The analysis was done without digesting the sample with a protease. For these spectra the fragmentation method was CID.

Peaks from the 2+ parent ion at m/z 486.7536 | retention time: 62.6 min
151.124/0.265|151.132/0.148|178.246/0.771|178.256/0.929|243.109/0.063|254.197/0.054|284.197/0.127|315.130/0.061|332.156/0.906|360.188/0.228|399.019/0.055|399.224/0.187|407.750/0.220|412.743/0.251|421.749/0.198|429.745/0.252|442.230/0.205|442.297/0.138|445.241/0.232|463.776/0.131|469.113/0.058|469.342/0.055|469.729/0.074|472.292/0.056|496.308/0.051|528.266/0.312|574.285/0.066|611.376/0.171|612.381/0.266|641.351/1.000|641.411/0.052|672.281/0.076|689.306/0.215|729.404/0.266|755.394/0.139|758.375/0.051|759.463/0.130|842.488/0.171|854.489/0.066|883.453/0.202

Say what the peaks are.
y(3) +NQA	332.156
y(4) +L	445.241
y(5) +E	574.285
y(6) +D	689.306
b(3) +GLI	284.197
b(4) +D	399.224
b(5) +E	528.266
b(6) +L	641.351
b(7) +N	755.394
b(8) +Q	883.453
y(3)-NH3	315.130
y(6)-NH3	672.281

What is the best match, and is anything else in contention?
GLIDELNQA - 99%